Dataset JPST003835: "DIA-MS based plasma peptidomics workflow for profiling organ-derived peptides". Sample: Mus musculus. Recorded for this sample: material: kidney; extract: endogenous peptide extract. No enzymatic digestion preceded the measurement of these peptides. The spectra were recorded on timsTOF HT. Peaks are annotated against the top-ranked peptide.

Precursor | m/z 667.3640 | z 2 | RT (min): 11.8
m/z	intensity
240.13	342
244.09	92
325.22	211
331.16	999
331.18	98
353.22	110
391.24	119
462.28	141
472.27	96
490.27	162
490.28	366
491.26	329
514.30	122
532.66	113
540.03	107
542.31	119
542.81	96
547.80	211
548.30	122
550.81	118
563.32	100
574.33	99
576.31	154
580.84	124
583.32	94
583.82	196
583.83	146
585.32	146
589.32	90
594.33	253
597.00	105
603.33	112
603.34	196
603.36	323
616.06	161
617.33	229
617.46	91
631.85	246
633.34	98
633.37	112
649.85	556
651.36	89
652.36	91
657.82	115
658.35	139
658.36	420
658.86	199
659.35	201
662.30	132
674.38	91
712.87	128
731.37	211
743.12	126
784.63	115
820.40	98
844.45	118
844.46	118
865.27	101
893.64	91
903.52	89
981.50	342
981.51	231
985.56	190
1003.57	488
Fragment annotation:
331.16,y3 +PSQ
617.33,y6 +KGT
731.37,y7 +N
844.46,y8 +L
981.51,y9 +H
491.26,y9 2+
547.80,y10 2+ +L
583.32,y11 2+ +A
631.85,y12 2+ +P
240.13,b3 +APA
353.22,b4 +L
490.28,b5 +H
603.36,b6 +L
1003.57,b10
550.81,b11 2+ +P
594.33,b12 2+ +S
574.33,y11-H2O 2+
472.27,b5-H2O
985.56,b10-H2O
542.31,b11-NH3 2+
585.32,b12-H2O 2+
325.22,a4
658.36,p-H2O 2+
658.86,p-NH3 2+
659.35,p-NH3 2+ isotope
Leading candidate: APALHLNKGTPSQ
Confidence in the match: almost certain
Modified residues: none
Elemental formula: C58H96N18O18
Calculated mass: 1332.7150 Da
Precursor error: -1.2 ppm
Explained intensity: 55%
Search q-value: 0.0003
Organism: Mus musculus
Measured neutral mass: 1332.713 Da
Order not shown by the fragments: K8-T10